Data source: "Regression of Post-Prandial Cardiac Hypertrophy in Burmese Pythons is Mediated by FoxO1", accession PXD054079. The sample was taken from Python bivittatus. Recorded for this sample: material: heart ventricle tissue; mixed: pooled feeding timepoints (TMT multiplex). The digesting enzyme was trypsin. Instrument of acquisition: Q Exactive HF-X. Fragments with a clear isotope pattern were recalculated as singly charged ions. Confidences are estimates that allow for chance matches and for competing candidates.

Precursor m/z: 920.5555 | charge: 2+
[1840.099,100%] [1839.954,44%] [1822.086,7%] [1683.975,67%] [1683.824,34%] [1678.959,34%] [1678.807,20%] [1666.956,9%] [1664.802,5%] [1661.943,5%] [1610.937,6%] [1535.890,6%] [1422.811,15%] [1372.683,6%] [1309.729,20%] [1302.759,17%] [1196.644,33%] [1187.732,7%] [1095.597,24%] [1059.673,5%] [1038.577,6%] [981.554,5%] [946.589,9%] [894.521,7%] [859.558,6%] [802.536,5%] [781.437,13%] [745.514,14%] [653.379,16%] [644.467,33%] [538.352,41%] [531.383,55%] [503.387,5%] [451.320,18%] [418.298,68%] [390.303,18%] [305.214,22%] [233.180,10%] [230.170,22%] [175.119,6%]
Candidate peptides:
#1 (tmtpro)-LIITGGSLQDSK(tmtpro) (confidence 0.99)
PTMs: a TMTpro tag on the N-terminus and a TMTpro tag on K12
Formula: C69[13C]14H144N16[15N]4O25
Theoretical neutral mass: 1839.0963 Da
Mass error: +0.1 ppm
Taxon: Python bivittatus
Fragment annotation:
[1840.099,100%](p) [1839.954,44%](?) [1822.086,7%](?) [1683.975,67%](?) [1683.824,34%](?) [1678.959,34%](?) [1678.807,20%](?) [1666.956,9%](?) [1664.802,5%](?) [1661.943,5%](?) [1610.937,6%](?) [1535.890,6%](?) [1422.811,15%](y11) [1372.683,6%](?) [1309.729,20%](y10) [1302.759,17%](b10) [1196.644,33%](y9) [1187.732,7%](b9) [1095.597,24%](y8) [1059.673,5%](b8) [1038.577,6%](y7) [981.554,5%](y6) [946.589,9%](b7) [894.521,7%](y5) [859.558,6%](b6) [802.536,5%](b5) [781.437,13%](y4) [745.514,14%](b4) [653.379,16%](y3) [644.467,33%](b3) [538.352,41%](y2) [531.383,55%](b2) [503.387,5%](a2) [451.320,18%](y1) [418.298,68%](b1) [390.303,18%](a1) [305.214,22%](whole tag) [233.180,10%](?) [230.170,22%](?) [175.119,6%](?)